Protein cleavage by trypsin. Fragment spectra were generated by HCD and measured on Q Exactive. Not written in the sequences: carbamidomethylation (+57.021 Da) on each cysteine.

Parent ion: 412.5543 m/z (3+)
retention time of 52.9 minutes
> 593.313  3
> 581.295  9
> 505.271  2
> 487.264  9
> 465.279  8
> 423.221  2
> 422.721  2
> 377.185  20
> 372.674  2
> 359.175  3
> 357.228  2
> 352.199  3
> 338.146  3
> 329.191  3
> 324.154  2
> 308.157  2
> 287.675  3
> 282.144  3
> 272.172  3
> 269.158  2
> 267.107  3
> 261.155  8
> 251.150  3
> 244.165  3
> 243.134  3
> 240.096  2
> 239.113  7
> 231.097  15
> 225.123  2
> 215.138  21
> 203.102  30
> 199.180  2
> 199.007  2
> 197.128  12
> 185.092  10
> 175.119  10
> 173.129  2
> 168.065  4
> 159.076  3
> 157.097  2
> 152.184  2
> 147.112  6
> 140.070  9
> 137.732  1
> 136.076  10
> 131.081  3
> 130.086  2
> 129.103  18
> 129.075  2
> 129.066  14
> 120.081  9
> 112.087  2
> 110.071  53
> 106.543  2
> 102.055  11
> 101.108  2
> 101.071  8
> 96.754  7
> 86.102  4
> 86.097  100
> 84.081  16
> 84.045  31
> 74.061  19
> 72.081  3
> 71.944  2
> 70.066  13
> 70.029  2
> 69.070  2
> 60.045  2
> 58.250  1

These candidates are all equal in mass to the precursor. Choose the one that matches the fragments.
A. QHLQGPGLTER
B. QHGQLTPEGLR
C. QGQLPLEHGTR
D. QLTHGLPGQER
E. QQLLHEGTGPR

QQLLHEGTGPR, choice E. Matches (b and y ions) = 1 for A, 1 for B, 1 for C, 1 for D and 5 for E.

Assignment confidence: 0.95
Fragment matches: imm. P (70.066); imm. T (74.061); imm. E-H2O (84.045); imm. L/I (86.097); a1 (101.071); imm. E (102.055); imm. H (110.071); imm. R-NH3 (112.087); int(GT-CO) (131.081); int(GT) (159.076); y1 (175.119); b2-H2O (239.113); b2-NH3 (240.096); int(LH) (251.150); int(HE) (267.107); y2 (272.172); y3 (329.191); b3-H2O (352.199); y7²⁺ (377.185); b4-H2O (465.279); y5 (487.264)